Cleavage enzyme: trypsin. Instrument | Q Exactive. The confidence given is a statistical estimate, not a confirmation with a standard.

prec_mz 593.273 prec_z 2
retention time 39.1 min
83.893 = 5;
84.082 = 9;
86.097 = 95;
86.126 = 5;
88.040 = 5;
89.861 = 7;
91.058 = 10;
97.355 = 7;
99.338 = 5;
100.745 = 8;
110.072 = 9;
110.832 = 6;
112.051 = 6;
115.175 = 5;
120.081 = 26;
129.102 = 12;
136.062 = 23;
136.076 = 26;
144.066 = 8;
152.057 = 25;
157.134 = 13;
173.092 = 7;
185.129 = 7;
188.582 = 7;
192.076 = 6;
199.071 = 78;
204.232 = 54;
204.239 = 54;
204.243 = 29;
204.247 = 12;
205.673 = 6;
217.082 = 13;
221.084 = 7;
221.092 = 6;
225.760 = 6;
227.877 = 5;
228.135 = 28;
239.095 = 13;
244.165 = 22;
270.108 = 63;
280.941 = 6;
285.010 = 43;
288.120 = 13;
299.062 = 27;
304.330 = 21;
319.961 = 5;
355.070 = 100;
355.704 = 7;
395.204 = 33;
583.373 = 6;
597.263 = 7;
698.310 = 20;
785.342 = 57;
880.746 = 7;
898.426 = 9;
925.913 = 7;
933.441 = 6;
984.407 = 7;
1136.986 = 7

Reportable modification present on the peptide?
No.

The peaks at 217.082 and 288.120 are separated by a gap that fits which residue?
The match is alanine (A): gap 71.038, residue mass 71.037.

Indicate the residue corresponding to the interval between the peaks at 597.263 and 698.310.
A difference of 101.047 is observed; it matches threonine (T), residue mass 101.048.

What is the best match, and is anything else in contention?
DTALSTSDYGR (firm, 99%)

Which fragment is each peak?
L/I immonium at 86.097; a1+ at 88.040; Y immonium at 136.076; b2-H2O+ at 199.071; b2+ at 217.082; b3-H2O+ at 270.108; b3+ at 288.120; y3+ at 395.204; y5+ at 597.263; y6+ at 698.310; y7+ at 785.342; y8+ at 898.426

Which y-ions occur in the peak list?
y3, y5, y6, y7 and y8.

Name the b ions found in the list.
b2 and b3.